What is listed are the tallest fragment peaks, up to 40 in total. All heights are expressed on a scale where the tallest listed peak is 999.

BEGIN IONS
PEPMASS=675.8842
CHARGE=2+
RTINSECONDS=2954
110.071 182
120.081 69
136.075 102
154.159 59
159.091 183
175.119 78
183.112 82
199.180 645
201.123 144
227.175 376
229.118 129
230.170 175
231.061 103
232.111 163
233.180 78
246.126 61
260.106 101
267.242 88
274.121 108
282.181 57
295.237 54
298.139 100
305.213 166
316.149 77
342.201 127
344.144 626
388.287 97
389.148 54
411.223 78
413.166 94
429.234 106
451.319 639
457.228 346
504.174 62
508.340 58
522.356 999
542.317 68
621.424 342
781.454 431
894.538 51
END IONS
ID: ILDDIC[Carbamidomethyl]VAK[TMTpro]
Posterior probability: 0.99
Molecular formula: C53[13C]7H104N12[15N]2O18S
Calculated monoisotopic mass: 1349.7549 Da
Bond coverage: 7 of 8
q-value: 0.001
Protein match: Lysine--tRNA ligase (KARS1, Q15046)
Location: 422-430
Taxon: Homo sapiens
Measured neutral mass: 1349.754 Da
Order taken from the database: none
Interpreted peaks: 199.180 a2 | 201.123 int(LD-CO) | 227.175 b2 | 229.118 int(LD) | 231.061 int(DD) | 232.111 int(C[Carbamidomethyl]V-CO) | 246.126 int(IC[Carbamidomethyl]-CO) | 260.106 int(C[Carbamidomethyl]V) | 274.121 int(IC[Carbamidomethyl]) | 305.213 whole tag | 342.201 b3 | 344.144 int(LDD) | 389.148 int(DIC[Carbamidomethyl]) | 429.234 a4 | 451.319 y1 | 457.228 b4 | 504.174 int(DDIC[Carbamidomethyl]) | 522.356 y2 | 621.424 y3 | 781.454 y4 | 894.538 y5

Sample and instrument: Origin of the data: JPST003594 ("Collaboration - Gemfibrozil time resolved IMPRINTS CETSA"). The origin of the sample is Homo sapiens. Experimental condition: strain: PC3; fraction: 7. Protein digestion was performed with trypsin. The spectra come from Q Exactive, and fragmentation was by HCD.